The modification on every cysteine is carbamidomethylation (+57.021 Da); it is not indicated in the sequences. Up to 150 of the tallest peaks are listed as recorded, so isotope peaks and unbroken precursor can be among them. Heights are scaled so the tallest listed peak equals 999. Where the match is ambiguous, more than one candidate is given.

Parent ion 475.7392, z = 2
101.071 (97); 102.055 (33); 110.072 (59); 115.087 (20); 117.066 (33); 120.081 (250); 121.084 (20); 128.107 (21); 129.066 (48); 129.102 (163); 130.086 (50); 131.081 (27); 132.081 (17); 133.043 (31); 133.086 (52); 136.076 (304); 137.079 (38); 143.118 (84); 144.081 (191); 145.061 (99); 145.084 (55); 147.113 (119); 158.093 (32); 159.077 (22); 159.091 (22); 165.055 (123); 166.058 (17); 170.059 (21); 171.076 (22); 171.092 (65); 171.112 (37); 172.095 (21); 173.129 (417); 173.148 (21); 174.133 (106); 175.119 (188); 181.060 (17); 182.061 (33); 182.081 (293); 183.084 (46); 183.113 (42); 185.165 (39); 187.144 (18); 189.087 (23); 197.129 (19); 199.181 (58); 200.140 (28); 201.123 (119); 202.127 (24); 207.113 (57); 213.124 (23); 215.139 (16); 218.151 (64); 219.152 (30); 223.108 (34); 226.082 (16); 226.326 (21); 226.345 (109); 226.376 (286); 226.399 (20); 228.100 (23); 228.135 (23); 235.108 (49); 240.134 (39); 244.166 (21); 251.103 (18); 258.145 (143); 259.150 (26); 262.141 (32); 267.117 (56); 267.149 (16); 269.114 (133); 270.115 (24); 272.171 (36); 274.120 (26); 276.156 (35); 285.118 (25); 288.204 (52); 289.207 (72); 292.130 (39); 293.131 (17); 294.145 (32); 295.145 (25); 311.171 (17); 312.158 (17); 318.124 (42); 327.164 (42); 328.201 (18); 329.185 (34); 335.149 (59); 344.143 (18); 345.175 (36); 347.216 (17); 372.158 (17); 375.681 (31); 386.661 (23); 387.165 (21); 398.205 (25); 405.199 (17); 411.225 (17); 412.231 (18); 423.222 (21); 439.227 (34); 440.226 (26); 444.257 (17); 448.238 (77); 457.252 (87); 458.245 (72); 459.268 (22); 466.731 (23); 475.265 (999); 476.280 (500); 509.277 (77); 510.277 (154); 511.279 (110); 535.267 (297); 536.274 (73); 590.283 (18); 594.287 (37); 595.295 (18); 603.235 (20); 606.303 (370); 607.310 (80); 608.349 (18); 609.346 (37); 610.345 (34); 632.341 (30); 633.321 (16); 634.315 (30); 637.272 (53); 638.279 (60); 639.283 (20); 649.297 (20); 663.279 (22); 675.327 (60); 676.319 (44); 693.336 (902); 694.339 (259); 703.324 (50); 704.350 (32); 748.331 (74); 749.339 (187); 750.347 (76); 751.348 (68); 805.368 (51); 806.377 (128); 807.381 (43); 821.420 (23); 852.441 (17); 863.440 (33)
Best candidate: SGLSASLCR (confidence 99%)
PTMs: only the fixed ones
Intensity explained: 27%
Bond coverage: 8 of 8
Species: Homo sapiens
Neutral mass: 949.464 Da
Residues the ladder does not order: none
What each peak is: 117.066 -> a2+; 133.043 -> Imm-C(cam); 145.061 -> b2+; 158.093 -> y1-NH3+; 175.119 -> y1+; 240.134 -> b3-H2O+; 258.145 -> b3+; 259.150 -> b3+ isotope; 318.124 -> y2-NH3+; 327.164 -> b4-H2O+; 329.185 -> int(GLSA); 335.149 -> y2+; 345.175 -> b4+; 398.205 -> b5-H2O+; 423.222 -> y8-H2O++; 448.238 -> y3+; 466.731 -> precursor-H2O++; 535.267 -> y4+; 536.274 -> y4+ isotope; 606.303 -> y5+; 607.310 -> y5+ isotope; 675.327 -> y6-H2O+; 693.336 -> y6+; 694.339 -> y6+ isotope; 863.440 -> y8+

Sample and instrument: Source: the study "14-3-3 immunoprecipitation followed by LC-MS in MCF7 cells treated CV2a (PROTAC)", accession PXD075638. The biological material was derived from Homo sapiens. Conditions of this sample: strain: MCF7; material: cells; extract: pan-14-3-3 immunoprecipitation. Protease for the digest: trypsin. These are HCD spectra acquired on Orbitrap Exploris 480.